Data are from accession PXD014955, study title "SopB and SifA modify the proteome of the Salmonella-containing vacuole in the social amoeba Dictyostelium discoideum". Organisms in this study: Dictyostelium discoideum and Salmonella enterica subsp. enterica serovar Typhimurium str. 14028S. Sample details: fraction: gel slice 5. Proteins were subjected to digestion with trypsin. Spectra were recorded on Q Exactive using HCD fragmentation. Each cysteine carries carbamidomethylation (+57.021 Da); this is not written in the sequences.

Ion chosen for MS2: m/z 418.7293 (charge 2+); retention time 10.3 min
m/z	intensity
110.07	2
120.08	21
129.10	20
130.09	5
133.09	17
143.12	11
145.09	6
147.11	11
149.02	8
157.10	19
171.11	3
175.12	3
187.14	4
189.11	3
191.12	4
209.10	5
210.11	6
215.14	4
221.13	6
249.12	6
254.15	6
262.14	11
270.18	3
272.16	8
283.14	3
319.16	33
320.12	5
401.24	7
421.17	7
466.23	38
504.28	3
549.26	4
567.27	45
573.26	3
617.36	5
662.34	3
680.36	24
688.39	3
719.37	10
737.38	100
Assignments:
mz,ion
147.11,y1 +K
262.14,y2 +D
319.16,y3 +G
466.23,y4 +F
567.27,y5 +T
680.36,y6 +L
737.38,y7 +G
157.10,b2 +VG
270.18,b3 +L
130.09,y1-NH3
549.26,y5-H2O
662.34,y6-H2O
719.37,y7-H2O
129.10,a2
143.12,internal GL-CO
171.11,internal GL
187.14,internal LT-CO
215.14,internal LT
221.13,internal TF-CO
249.12,internal TF
254.15,internal GLT-H2O
272.16,internal GLT
320.12,internal FGD
421.17,internal TFGD
120.08,immonium F
Plausible peptides:
1. VGLTFGDK	very high, 99%
Chemical formula: C38H61N9O12
Monoisotopic mass: 835.4440 Da
Error: +0.1 ppm
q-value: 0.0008
Neutral mass: 835.444 Da
Residues the ladder does not order: none